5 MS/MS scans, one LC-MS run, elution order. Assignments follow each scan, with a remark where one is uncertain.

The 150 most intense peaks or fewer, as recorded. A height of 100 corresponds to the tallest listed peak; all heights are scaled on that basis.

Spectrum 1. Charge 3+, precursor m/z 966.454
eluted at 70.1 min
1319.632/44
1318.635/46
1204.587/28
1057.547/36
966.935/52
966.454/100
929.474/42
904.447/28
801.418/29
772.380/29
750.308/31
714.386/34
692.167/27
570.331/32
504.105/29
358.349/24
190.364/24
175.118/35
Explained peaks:
175.118  y1 +R
801.418  y6
929.474  y7 +Q
1204.587  y9 +FQ
1318.635  y10 +N
772.380  y12^2+ +PQ
1319.632  y10 13C
Best hit: QMHPQMQQMVNPQNFQQQQQLER via the M+1 peak - 0.90
Formula: C120H190N40O38S3
Matched intensity: 38%
Neutral mass: 2896.340 Da (M+1 peak)

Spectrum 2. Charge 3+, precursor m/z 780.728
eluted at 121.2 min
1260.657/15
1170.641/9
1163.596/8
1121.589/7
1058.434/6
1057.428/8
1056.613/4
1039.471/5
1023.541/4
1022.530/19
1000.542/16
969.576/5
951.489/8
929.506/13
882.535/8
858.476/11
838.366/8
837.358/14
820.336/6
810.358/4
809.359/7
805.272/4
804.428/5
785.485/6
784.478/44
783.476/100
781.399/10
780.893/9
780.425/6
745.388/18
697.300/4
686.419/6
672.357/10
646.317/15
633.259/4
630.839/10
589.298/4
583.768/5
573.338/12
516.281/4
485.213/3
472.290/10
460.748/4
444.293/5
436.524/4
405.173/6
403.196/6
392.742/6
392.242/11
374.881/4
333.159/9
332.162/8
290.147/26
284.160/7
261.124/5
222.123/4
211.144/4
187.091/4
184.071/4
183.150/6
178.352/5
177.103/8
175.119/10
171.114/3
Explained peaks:
175.119  y1 +R
472.290  y4 +PVT
573.338  y5 +T
686.419  y6 +I
783.476  y7 +P
392.242  y7^2+
882.535  y8 +V
969.576  y9 +S
1056.613  y10 +S
1170.641  y11 +N
333.159  b2 +[Carbamidomethyl]-FQ
633.259  b5 +GQD
837.358  b7 +GF
1057.428  b9 +YG
820.336  b7-NH3
177.103  a1
809.359  a7
171.114  int(GI)
183.150  int(PI-CO)
211.144  int(PI)
284.160  int(SVP)
392.742  y7^2+ 13C
784.478  y7 13C
785.485  y7 13C2
810.358  a7 13C
838.366  b7 13C
1058.434  b9 13C
Best hit: [Carbamidomethyl]-FQGQDGFYGINSSVPITPVTR - 0.70
Neutral mass: 2339.162 Da

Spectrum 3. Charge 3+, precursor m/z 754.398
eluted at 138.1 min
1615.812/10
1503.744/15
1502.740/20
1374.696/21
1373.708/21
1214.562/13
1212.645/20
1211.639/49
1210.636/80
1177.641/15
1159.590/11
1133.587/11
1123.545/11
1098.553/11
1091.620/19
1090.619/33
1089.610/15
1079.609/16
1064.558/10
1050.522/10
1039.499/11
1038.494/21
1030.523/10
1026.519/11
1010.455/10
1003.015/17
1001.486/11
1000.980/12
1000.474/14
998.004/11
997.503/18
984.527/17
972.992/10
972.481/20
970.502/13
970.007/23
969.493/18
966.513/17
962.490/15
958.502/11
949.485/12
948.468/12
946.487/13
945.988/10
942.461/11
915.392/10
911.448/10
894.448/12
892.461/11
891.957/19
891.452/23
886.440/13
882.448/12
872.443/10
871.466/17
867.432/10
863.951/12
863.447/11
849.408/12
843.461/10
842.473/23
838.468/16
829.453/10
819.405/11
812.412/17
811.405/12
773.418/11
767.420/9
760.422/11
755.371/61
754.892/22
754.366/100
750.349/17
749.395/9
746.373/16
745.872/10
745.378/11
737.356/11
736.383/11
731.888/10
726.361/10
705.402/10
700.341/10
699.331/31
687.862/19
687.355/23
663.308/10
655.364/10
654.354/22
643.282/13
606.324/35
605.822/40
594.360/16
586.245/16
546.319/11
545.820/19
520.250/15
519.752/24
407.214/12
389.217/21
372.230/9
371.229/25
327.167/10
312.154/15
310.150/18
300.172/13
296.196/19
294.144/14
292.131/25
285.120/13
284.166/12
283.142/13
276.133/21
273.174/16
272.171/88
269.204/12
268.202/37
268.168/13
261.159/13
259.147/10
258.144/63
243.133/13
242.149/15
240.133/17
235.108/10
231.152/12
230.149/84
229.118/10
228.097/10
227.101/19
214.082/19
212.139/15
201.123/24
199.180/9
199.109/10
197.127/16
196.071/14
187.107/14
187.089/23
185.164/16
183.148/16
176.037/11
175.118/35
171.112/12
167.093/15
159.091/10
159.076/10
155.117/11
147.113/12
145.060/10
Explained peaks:
175.118  y1 +R
272.171  y2 +P
871.466  y7
984.527  y8 +I
1210.636  y10 +PE
605.822  y10^2+
1373.708  y11 +Y
687.355  y11^2+
1502.740  y12 +E
1615.812  y13 +I
872.443  y14^2+ +Q
945.988  y15^2+ +F
145.060  b1 +[Carbamidomethyl]-S
258.144  b2 +L
371.229  b3 +L
863.447  y14-H2O^2+
240.133  b2-H2O
230.149  a2
389.217  int(LFQ)
231.152  a2 13C
259.147  b2 13C
273.174  y2 13C
372.230  b3 13C
606.324  y10^2+ 13C
687.862  y11^2+ 13C
863.951  y14-H2O^2+ 13C
946.487  y15^2+ 13C
1211.639  y10 13C
1212.645  y10 13C2
1503.744  y12 13C
Best hit: [Carbamidomethyl]-SLLFQIEYPEIEDNIKPR - 0.40
Neutral mass: 2260.172 Da

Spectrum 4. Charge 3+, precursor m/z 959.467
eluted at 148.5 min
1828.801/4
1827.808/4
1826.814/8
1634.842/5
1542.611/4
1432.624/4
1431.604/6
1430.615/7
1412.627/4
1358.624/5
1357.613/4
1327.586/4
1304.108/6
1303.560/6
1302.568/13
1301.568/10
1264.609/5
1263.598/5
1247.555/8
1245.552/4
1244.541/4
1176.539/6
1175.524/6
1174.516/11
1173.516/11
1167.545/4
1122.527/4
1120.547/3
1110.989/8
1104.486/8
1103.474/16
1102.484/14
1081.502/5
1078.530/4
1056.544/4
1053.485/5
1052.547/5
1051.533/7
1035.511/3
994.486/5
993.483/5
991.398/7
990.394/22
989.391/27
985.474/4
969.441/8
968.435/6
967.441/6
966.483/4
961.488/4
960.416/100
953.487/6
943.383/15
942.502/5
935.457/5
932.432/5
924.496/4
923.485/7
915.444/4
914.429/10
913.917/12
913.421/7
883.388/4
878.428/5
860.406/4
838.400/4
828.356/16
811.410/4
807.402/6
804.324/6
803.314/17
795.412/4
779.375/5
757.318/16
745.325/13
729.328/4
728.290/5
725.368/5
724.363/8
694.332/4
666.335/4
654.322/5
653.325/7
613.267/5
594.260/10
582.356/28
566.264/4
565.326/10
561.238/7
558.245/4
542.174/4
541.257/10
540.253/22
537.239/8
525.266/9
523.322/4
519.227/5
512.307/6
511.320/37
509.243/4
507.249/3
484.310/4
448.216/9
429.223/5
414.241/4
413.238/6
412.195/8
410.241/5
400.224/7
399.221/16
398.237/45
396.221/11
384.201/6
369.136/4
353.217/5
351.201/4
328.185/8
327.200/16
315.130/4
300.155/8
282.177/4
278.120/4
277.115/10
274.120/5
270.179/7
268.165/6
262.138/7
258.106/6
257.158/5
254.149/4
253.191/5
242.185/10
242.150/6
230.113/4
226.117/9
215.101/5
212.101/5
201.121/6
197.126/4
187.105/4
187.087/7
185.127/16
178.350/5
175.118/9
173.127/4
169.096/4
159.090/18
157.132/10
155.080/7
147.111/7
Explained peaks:
147.111  y1 +K
262.138  y2 +D
448.216  y3 +W
803.314  y6 +D[Dehydrated]EE
989.391  y7 +W
1102.484  y8 +L
1173.516  y9 +A
1244.541  y10 +A
1301.568  y11 +G
1430.615  y12 +E
913.421  y16^2+
185.127  b2 +AL
399.221  b4 +VD
512.307  b5 +L
923.485  b9
968.435  y17-H2O^2+
1174.516  y21-NH3^2+
157.132  a2
484.310  a5
226.117  int(PAG)
258.106  int(EGA)
268.165  int(PGI)
282.177  int(LPA)
315.130  int(QEG)
328.185  int(LVD)
396.221  int(QPGI)
412.195  int(WQP)
525.266  int(PGIQE)
540.253  int(PAGWQ)
159.090  imm. W
400.224  b4 13C
541.257  int(PAGWQ) 13C
804.324  y6 13C
913.917  y16^2+ 13C
924.496  b9 13C
990.394  y7 13C
991.398  y7 13C2
1245.552  y10 13C
1302.568  y11 13C
Best hit: ALVDLPAGWQPGIQEGAALWD[Dehydrated]EEWDK - 0.50; alternatively ALVDLPAGWQPGIQEGAALWDE[Dehydrated]EWDK - 0.20; alternatively ALVDLPAGWQPGIQEGAALWDEE[Dehydrated]WDK - 0.20
These differ only in where the modification sits.
Neutral mass: 2875.379 Da

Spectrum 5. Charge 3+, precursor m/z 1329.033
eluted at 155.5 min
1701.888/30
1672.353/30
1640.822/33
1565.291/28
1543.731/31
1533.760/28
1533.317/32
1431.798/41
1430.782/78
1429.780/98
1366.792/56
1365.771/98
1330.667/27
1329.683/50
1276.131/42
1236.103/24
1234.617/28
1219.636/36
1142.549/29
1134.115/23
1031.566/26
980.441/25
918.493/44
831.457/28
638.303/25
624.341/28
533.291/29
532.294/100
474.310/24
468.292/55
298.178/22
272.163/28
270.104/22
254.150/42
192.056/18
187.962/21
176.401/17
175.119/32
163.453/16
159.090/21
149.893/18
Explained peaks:
175.119  y1 +R
532.294  y4 +PM[Oxidation]L
831.457  y6 +WL
918.493  y7 +S
1031.566  y8 +I
1219.636  y10 +TS
1429.780  y12 +PI
1701.888  y15 +GSQ
272.163  b3 +GTL
468.292  y4-CH4SO
254.150  b3-H2O
624.341  b6-H2O
159.090  imm. W
1430.782  y12 13C
Best hit: GTLLAWDVSTERPNMIGITQVGSQPITSISWLPM[Oxidation]LR via the M+1 peak - 0.40; alternatively GTLLAWDVSTERPN[Deamidated]MIGITQVGSQPITSISWLPM[Oxidation]LR - 0.40; alternatively GTLLAWDVSTERPNMIGITQ[Deamidated]VGSQPITSISWLPM[Oxidation]LR - 0.10
The extra dalton could be deamidation or an isotope peak.
Neutral mass: 3984.077 Da (M+1 peak)

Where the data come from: The sample material stems from Arabidopsis thaliana. The protease here was trypsin.